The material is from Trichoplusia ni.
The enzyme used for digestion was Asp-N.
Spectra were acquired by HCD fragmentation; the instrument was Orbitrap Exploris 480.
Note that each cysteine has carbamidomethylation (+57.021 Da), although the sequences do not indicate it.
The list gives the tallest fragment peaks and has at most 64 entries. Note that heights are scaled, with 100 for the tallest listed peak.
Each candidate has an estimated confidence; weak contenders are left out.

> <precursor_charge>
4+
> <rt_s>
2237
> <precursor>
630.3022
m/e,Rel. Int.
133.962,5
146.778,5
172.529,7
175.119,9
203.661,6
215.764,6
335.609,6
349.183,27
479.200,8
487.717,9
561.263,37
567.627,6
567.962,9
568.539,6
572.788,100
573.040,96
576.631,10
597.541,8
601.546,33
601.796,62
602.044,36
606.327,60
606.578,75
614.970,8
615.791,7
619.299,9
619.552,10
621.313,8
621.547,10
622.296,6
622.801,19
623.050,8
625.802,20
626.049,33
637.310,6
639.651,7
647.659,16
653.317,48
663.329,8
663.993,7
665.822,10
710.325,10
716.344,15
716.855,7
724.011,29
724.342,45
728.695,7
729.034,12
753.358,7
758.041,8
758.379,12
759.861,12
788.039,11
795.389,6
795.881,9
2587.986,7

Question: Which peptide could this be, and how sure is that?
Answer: DDSGRASERLTGSSVAPRDPDSSR [99%]

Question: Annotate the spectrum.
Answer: 175.12 = y1+ +R | 349.18 = y3+ +SS | 561.26 = y5+ +PD | 637.31 = y12++ | 665.82 = y13++ +G | 716.34 = y14++ +T | 567.63 = y16+++ +RL | 639.65 = y18+++ +SE | 663.33 = y19+++ +A | 572.79 = y22++++ +SGR | 601.55 = y23++++ +D | 487.72 = b9++ | 710.33 = b14++ | 759.86 = b15++ +V | 614.97 = b18+++ +APR | 653.32 = b19+++ +D | 724.01 = b21+++ +PD | 479.20 = b9-NH3++ | 625.80 = precursor-H2O++++ | 626.05 = precursor-NH3++++ | 567.96 = y16+++ iso1 | 573.04 = y22++++ iso1 | 601.80 = y23++++ iso1 | 602.04 = y23++++ iso2 | 724.34 = b21+++ iso1